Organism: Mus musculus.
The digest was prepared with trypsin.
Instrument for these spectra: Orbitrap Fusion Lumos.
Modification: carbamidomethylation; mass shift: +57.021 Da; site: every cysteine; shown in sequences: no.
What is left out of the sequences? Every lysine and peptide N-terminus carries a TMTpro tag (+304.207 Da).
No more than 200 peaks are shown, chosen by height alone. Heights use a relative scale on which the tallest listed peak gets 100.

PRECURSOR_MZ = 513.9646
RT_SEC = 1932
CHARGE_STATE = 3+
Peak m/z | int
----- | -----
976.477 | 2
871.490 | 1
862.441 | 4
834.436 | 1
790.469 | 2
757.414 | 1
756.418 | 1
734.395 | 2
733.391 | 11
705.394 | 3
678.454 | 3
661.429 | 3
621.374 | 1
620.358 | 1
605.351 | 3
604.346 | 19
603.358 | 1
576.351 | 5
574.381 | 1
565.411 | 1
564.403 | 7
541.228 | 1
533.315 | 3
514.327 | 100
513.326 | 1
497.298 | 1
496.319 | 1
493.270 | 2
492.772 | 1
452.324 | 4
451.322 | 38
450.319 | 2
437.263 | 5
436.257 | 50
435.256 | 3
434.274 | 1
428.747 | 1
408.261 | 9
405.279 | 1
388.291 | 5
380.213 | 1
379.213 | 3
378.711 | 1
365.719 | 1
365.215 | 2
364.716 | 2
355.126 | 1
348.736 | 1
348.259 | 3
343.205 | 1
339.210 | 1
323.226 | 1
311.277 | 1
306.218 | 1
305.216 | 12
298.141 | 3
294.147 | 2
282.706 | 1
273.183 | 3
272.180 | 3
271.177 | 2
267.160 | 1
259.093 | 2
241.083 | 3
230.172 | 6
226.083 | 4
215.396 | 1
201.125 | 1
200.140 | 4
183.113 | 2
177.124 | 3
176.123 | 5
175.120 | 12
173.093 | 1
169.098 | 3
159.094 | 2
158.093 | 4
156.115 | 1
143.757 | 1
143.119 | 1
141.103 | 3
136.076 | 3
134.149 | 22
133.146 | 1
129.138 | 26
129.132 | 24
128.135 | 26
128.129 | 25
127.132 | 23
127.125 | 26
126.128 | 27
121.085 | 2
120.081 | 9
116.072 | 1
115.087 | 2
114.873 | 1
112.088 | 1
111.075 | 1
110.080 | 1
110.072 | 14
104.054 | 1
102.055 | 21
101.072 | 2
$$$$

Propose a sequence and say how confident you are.
* MPAEENLK (high)

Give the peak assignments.
102.055 is imm. E; 104.054 is imm. M; 126.128 is reporter ion; 127.125 is reporter ion; 127.132 is reporter ion; 128.129 is reporter ion; 128.135 is reporter ion; 129.132 is reporter ion; 129.138 is reporter ion; 133.146 is reporter ion; 134.149 is reporter ion; 141.103 is int PA-CO; 169.098 is int PA; 241.083 is int EE-H2O; 259.093 is int EE; 282.706 is y(2) 2+; 298.141 is int PAE; 305.216 is tag ion; 306.218 is tag ion 13C; 408.261 is a(1); 436.257 is b(1); 437.263 is b(1) 13C; 451.322 is y(1); 452.324 is y(1) 13C; 533.315 is b(2); 541.228 is int PAEEN; 564.403 is y(2); 565.411 is y(2) 13C; 576.351 is a(3); 604.346 is b(3); 605.351 is b(3) 13C; 661.429 is y(3)-NH3; 678.454 is y(3); 705.394 is a(4); 733.391 is b(4); 734.395 is b(4) 13C; 790.469 is y(4)-NH3; 834.436 is a(5); 862.441 is b(5); 976.477 is b(6)

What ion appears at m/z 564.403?
m/z 564.403: y(2), the last 2 residues (LK), charge 1+.